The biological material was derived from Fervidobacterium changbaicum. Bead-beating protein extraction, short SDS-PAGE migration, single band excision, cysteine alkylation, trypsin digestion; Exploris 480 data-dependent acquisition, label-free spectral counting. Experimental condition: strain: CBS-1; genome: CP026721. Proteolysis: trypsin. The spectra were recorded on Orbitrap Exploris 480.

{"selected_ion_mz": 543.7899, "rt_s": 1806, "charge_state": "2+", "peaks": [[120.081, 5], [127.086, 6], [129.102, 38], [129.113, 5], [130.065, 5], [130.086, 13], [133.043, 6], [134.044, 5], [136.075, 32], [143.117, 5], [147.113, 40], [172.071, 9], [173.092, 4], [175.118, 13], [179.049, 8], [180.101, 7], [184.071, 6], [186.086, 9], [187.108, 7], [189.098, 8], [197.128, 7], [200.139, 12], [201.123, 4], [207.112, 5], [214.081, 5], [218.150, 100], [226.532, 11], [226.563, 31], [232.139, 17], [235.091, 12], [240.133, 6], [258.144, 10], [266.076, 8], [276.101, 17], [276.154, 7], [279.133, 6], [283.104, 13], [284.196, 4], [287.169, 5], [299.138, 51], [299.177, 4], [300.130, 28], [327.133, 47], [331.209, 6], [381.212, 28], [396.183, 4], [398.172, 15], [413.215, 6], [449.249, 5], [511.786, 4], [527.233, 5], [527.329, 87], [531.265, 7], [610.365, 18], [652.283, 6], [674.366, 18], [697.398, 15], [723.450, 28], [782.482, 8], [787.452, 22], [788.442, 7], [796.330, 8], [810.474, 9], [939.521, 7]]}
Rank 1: NGQLM[Oxidation]PVVGR (99%)
Calculated monoisotopic mass: 1085.5652 Da
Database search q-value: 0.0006
Source protein: ATP-dependent Clp protease ATP-binding subunit (CBS1_09275, A0ABX5QTW8)
Protein positions: 177-186
Measured neutral mass: 1085.565 Da
Assignments: 129.113 is immonium R | 172.071 is b2 | 175.118 is y1 | 232.139 is y2 | 283.104 is b3-NH3 | 300.130 is b3 | 331.209 is y3 | 396.183 is b4-NH3 | 413.215 is b4 | 527.329 is y5 | 610.365 is y6-CH4SO | 674.366 is y6 | 723.450 is y7-CH4SO | 787.452 is y7